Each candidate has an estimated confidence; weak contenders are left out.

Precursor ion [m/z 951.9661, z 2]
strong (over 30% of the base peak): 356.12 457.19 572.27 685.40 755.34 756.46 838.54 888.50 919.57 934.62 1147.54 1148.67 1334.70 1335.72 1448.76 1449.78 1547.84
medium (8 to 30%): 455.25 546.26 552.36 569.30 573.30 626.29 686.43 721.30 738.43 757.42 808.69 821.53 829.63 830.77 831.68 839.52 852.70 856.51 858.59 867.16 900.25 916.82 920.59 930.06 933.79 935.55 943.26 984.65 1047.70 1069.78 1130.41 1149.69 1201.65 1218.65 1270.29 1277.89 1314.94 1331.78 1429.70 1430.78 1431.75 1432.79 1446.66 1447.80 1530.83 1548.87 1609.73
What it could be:
1) (+57.02)-LGQVNGETQYALDYFK	70%
Assigned peaks: 457.19: y3 | 572.27: y4 | 685.40: y5 | 756.46: y6 | 919.57: y7 | 1047.70: y8 | 1148.67: y9 | 1334.70: y11 | 1448.76: y12 | 1547.84: y13 | 838.54: y14++ | 867.16: y15++ | 356.12: b3 | 455.25: b4 | 569.30: b5 | 626.29: b6 | 755.34: b7 | 856.51: b8 | 984.65: b9 | 1147.54: b10 | 1218.65: b11 | 1331.78: b12 | 1446.66: b13 | 1609.73: b14 | 1431.75: y12-NH3 | 829.63: y14-H2O++ | 552.36: b5-NH3 | 1201.65: b11-NH3 | 1429.70: b13-NH3 | 738.43: b7-NH3 or y6-H2O | 943.26: precursor-H2O++ | 573.30: y4 iso1 | 686.43: y5 iso1 | 757.42: y6 iso1 | 920.59: y7 iso1 | 1149.69: y9 iso1 | 1335.72: y11 iso1 | 1432.79: y12-NH3 iso1 | 1447.80: b13 iso1 | 1449.78: y12 iso1 | 1548.87: y13 iso1

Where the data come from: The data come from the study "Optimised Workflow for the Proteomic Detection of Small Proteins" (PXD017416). In terms of species, the sample is from Bacillus subtilis subsp. subtilis str. 168. Experimental condition: strain: 168 trp+; material: cells; extract: trypsin digest; method: LTQ Orbitrap Elite, CID. Protein cleavage by trypsin. Fragmentation was done with CID. Fragment m/z values are accurate only to about 0.5.